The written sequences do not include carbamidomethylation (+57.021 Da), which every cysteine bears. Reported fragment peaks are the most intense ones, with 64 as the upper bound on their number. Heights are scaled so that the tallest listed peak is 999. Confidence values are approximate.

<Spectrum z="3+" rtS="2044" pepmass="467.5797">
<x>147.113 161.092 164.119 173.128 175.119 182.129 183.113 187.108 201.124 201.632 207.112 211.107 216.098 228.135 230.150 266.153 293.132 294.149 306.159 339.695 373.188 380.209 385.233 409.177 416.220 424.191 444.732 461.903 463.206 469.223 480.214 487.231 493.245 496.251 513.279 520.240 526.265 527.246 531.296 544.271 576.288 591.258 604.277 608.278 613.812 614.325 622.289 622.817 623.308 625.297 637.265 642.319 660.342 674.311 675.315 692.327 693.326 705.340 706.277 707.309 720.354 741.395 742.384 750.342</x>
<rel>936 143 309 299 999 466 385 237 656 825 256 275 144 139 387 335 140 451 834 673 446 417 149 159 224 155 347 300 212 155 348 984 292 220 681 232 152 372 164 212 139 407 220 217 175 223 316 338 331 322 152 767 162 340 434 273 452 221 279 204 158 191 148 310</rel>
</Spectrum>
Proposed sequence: RLQDEVEEARR - 99%
Modified residues: none; Precursor mass error: +0.3 ppm; Backbone bonds with an ion: 7 of 10; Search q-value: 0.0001; Neutral mass: 1399.717 Da
Assignments: 175.12 (y1), 201.63 (y3 2+), 266.15 (y4 2+), 380.21 (y6 2+), 385.23 (y3-NH3), 444.73 (y7 2+), 461.90 (prec-NH3 3+), 493.25 (y8-H2O 2+), 496.25 (b4-NH3), 513.28 (b4), 527.25 (b9-NH3 2+), 531.30 (y4), 613.81 (b10 2+), 614.33 (a5), 622.82 (y10 2+), 625.30 (b5-NH3), 642.32 (b5), 660.34 (y5), 741.40 (b6), 742.38 (y6-NH3)

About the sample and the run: The sample originates from Bombyx mori. The enzyme used for digestion was trypsin. Instrument: Orbitrap Exploris 480 (fragmentation by HCD).